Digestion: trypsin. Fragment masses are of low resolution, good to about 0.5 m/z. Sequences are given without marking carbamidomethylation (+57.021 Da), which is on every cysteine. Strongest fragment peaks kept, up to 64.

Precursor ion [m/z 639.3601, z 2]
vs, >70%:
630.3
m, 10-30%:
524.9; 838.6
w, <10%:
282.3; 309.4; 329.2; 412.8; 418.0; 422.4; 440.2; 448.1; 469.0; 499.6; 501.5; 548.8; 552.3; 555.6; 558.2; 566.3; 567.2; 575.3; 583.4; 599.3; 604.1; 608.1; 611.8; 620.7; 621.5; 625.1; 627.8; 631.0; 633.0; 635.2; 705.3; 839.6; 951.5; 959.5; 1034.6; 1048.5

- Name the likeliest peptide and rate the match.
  {"AGTPLPGETPLPK": 0.99}

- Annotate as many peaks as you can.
  309.4 (b4-H2O) | 422.4 (b5-H2O) | 440.2 (b5) | 524.9 (y10²⁺) | 555.6 (y5) | 566.3 (a7 or y11-H2O²⁺) | 575.3 (y11²⁺) | 630.3 (prec-H2O²⁺) | 705.3 (b8-H2O) | 838.6 (y8) | 839.6 (y8 isotope) | 951.5 (y9) | 1034.6 (b11) | 1048.5 (y10)